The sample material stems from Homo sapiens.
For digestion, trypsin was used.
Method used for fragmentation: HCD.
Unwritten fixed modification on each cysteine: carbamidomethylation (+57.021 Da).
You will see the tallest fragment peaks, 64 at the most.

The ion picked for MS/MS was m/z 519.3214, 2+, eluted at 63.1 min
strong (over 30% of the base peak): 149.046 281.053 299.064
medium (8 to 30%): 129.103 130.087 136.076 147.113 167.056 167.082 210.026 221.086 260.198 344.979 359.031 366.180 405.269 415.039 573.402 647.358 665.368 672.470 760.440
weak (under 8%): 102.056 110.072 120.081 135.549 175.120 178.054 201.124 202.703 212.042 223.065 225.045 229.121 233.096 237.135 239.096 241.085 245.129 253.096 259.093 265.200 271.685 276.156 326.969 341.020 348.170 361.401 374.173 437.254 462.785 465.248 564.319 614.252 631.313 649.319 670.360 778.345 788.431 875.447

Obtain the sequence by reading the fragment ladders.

The neutral mass of the precursor (m/z 519.3214, 2+) is 1036.628 Da.

We read the y series from the C-terminus, starting from water plus a proton (19.018):
y1 147.113: +128.095 = K
y2 260.198: +113.085 = L/I
y ion 573.402: +313.204 = a gap that this step does not resolve
y ion 672.470: +99.068 = V
Mass difference, last y ion to MH+: 365.17 = a gap that this step does not resolve

The b-ion series, read from the N-terminus, with a start of 1.007 (one proton):
b2 229.121: +228.114 = perhaps D + L/I, or E + V (order unknown)
b3 366.180: +137.059 = H
b4 465.248: +99.068 = V
b5 564.319: +99.071 = V
b6 665.368: +101.049 = T
Delta (MH+ - H2O - last b): 354.26 = a gap that this step does not resolve

Across the two ladders, b 665.368 to the complement of y 260.198: 113.08 = L/I

Combined: <gap 228.114>HVVTLLK. These steps give only the mass of each gap. Mass does not tell L from I, so L stands for either.

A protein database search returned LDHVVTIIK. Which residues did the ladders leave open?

228.114 Da is LD, whose residues add up to 228.111.
Calculated mass 1036.628 Da; observed 1036.628 Da.

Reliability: confident, 99%
Peak labels: y(7)^2 405.269, y(1) 147.113, b(6)-H2O 647.358, y(6) 672.470, b(3) 366.180, y(2) 260.198, y(5) 573.402, y(1)-NH3 130.087, y(1)-H2O 129.103, b(7)-H2O 760.440, b(6) 665.368, b(5) 564.319, b(3)-H2O 348.170, y(8)^2 462.785, a(4) 437.254, Imm-H 110.072, a(2) 201.124, b(4) 465.248, b(2) 229.121